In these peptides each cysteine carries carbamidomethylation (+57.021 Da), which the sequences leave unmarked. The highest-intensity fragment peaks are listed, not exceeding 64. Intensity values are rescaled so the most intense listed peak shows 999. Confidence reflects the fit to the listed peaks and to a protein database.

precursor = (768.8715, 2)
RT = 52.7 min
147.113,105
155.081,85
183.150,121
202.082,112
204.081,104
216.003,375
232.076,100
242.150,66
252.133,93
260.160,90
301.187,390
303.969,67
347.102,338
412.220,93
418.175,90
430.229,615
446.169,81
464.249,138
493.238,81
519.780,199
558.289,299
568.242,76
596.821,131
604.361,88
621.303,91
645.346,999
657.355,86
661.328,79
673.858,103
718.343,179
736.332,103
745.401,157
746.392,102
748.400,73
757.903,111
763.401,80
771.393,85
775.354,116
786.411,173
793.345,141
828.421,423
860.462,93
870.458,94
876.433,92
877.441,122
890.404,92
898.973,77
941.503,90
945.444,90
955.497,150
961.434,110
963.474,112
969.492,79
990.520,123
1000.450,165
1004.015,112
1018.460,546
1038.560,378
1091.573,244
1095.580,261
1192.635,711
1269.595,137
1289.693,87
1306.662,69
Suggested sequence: CADVTLEGQVYPGK
Estimated confidence: very strong
Other contenders: none
Modified residues: only the fixed ones; Molecular formula: C66H105N17O23S; Error: -0.4 ppm; Cleavages seen: 9 of 13; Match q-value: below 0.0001; Observed mass: 1535.728 Da; Order not shown by the fragments: C1-A2, G8-V10, P12-G13
Fragment assignments: y1 147.113, a2 204.081, b2 232.076, y3 301.187, b3 347.102, a4 418.175, b4 446.169, y4 464.249, y7 748.400, y8 877.441, y9 990.520, y10 1091.573

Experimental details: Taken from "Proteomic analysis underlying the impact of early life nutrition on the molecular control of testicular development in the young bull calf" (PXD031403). This sample is of Bos taurus origin. Recorded for this sample: material: testes parenchyma. Proteins were proteolysed with trypsin. Instrument: Q Exactive (fragmentation by HCD).